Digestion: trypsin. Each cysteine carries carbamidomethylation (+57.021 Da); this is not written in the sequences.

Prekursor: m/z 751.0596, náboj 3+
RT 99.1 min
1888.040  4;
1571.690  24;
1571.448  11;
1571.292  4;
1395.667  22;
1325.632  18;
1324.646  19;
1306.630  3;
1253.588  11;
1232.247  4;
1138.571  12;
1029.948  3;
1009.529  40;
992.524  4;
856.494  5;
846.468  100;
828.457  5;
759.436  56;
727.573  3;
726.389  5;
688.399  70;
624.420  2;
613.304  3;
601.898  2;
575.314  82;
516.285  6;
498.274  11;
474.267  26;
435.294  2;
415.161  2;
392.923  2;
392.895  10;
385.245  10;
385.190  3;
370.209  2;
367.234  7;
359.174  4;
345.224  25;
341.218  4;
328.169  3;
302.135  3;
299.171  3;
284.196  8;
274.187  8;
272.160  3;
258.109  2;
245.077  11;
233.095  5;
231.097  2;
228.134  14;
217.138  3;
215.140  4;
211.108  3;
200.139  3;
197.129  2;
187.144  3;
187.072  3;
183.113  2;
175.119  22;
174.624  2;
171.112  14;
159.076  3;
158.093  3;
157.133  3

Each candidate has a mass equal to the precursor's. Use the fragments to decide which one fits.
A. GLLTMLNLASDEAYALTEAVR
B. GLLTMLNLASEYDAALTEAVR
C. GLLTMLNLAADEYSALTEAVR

Choose C, GLLTMLNLAADEYSALTEAVR.

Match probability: 99%
Assignments:
- y1-NH3+, 158.093
- internal-SA, 159.076
- b2+, 171.112
- y1+, 175.119
- internal-AD, 187.072
- internal-LT-CO, 187.144
- internal-LT-H2O, 197.129
- internal-LN-CO, 200.139
- internal-LT, 215.140
- internal-LN, 228.134
- internal-TE, 231.097
- internal-TM, 233.095
- internal-DE, 245.077
- internal-AAD, 258.109
- internal-SAL, 272.160
- y2+, 274.187
- b3+, 284.196
- internal-NLA, 299.171
- internal-TEA, 302.135
- internal-LNL, 341.218
- y3+, 345.224
- internal-MLN, 359.174
- b4-H2O+, 367.234
- internal-NLAA, 370.209
- b4+, 385.245
- y4+, 474.267
- b5-H2O+, 498.274
- b5+, 516.285
- y5+, 575.314
- y6+, 688.399
- b7-NH3+, 726.389
- y7+, 759.436
- y8-H2O+, 828.457
- y8+, 846.468
- b8+, 856.494
- y9+, 1009.529
- y10+, 1138.571
- y12-H2O+, 1306.630
- y12+, 1324.646
- y13+, 1395.667